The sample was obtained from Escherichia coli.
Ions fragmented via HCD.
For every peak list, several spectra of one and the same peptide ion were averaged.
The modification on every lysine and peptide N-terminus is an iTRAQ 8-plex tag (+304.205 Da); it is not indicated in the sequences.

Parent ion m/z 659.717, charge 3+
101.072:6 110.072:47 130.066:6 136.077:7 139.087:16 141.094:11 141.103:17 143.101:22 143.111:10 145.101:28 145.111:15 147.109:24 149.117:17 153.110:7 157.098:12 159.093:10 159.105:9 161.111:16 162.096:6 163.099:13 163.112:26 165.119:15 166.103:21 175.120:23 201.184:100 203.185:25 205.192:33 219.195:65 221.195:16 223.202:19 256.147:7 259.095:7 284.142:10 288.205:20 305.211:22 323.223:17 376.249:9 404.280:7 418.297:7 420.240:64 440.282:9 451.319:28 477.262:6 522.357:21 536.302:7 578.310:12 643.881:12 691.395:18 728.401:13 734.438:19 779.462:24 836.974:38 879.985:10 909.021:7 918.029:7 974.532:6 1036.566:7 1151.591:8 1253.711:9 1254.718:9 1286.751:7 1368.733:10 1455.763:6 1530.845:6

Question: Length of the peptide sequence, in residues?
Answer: 12 amino acid residues.

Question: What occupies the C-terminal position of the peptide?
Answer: K, lysine.

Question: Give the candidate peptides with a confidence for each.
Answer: N[+0.9840]GTLPWLRPDAK
Estimated confidence: secure

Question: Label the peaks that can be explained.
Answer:
- y1, 451.319
- y2, 522.357
- y4, 734.438
- y8, 1286.751
- y8^2, 643.881
- y11^2, 779.462
- b1, 420.240
- b2, 477.262
- b3, 578.310
- b4, 691.395
- b6, 974.532
- b10^2, 728.401
- W immonium, 159.093
- cleaved tag, 305.211

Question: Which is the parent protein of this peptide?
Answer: S-adenosylmethionine synthase (metK, P0A817), residues 155 to 166.